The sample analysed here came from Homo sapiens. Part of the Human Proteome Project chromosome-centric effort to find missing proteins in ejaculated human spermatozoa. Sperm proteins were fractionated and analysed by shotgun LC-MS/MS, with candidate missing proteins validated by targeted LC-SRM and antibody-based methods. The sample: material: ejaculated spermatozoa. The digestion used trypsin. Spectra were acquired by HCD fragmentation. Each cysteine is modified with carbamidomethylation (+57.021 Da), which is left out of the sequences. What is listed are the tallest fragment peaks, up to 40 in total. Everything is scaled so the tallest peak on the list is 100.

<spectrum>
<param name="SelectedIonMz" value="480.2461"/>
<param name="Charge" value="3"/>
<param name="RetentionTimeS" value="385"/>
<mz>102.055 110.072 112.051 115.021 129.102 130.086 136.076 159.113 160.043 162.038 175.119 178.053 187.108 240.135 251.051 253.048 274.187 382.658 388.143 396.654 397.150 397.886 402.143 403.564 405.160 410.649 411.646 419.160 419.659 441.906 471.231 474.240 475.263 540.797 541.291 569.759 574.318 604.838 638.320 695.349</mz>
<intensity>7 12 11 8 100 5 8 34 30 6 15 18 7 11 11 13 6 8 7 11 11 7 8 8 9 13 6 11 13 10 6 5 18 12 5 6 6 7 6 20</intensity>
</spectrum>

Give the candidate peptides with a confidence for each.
{"DDKKEKGYSNVR": "99%"}

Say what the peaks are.
102.055 [Imm-E], 136.076 [Imm-Y], 175.119 [y1], 274.187 [y2], 403.564 [y10+++], 441.906 [y11+++], 474.240 [p-H2O+++], 475.263 [y4], 540.797 [y9++], 604.838 [y10++], 638.320 [y5], 695.349 [y6]